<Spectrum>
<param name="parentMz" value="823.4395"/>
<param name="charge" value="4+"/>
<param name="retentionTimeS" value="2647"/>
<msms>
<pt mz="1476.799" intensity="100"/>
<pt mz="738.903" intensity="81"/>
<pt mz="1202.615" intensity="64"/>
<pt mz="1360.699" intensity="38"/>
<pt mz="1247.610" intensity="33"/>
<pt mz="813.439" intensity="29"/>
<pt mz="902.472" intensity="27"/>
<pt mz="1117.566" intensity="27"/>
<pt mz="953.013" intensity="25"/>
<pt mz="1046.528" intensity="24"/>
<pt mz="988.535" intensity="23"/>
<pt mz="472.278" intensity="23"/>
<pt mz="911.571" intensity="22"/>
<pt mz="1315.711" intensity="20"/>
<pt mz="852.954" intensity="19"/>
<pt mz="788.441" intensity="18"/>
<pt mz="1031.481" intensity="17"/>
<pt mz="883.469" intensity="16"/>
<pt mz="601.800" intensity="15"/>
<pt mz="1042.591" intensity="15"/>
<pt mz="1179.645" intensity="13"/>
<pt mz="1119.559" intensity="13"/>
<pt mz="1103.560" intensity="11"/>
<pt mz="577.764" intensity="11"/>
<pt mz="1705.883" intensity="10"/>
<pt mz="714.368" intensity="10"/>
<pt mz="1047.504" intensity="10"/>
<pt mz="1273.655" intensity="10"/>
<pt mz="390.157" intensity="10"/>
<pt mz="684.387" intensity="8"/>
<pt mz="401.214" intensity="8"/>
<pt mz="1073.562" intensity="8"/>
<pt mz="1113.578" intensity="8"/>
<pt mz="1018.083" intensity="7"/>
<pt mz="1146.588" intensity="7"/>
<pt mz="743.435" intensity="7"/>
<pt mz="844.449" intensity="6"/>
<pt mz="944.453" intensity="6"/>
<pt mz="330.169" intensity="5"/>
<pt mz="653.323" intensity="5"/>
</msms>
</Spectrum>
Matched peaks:
ion	m/z
y9	911.571
y10	1042.591
y11	1179.645
y14	1476.799
y14++	738.903
y15++	788.441
y16++	852.954
y17++	902.472
y18++	953.013
y19++	988.535
y25++	1360.699
b6	684.387
b7	813.439
b9	1073.562
b10	1202.615
b10++	601.800
y16-NH3++	844.449
int TVE	330.169
Plausible peptides: {"VN[Deamidated]DKLLEPYEIATVEVPEAHMGPVVELLGK": "strong, 85%"}
PTMs: deamidation on N2; Elemental formula: C149H240N34O47S; Precursor error: +4.0 ppm; Backbone bonds with an ion: 14 of 29; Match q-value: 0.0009

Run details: This sample is of Arabidopsis thaliana origin. Conditions of this sample: material: rosette leaf, StrepTactin affinity eluate. enzyme=trypsin. Instrument: Q Exactive.